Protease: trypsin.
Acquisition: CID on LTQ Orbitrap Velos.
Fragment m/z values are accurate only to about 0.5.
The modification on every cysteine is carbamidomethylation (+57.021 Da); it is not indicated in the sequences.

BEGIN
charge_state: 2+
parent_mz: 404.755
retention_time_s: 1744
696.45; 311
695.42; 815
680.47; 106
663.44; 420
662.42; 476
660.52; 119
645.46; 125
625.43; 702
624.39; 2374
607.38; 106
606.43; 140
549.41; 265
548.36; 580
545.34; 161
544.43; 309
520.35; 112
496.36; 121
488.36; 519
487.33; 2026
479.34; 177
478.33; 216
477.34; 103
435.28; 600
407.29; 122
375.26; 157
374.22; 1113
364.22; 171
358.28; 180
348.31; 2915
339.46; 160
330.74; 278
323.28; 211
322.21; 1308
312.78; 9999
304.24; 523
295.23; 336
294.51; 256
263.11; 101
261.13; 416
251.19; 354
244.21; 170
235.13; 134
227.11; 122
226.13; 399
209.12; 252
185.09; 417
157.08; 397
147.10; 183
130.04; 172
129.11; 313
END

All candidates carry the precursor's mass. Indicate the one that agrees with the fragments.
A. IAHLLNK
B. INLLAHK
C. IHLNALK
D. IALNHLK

IAHLLNK, candidate A. The b and y ions that match come to 14 for A, 5 for B, 9 for C and 8 for D.

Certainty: 0.99
Annotation: 261.13 is y2, 374.22 is y3, 487.33 is y4, 624.39 is y5, 312.78 is y5^2, 695.42 is y6, 348.31 is y6^2, 185.09 is b2, 322.21 is b3, 435.28 is b4, 548.36 is b5, 662.42 is b6, 129.11 is y1-H2O, 304.24 is b3-H2O, 157.08 is a2, 375.26 is y3+i, 488.36 is y4+i, 549.41 is b5+i, 625.43 is y5+i, 696.45 is y6+i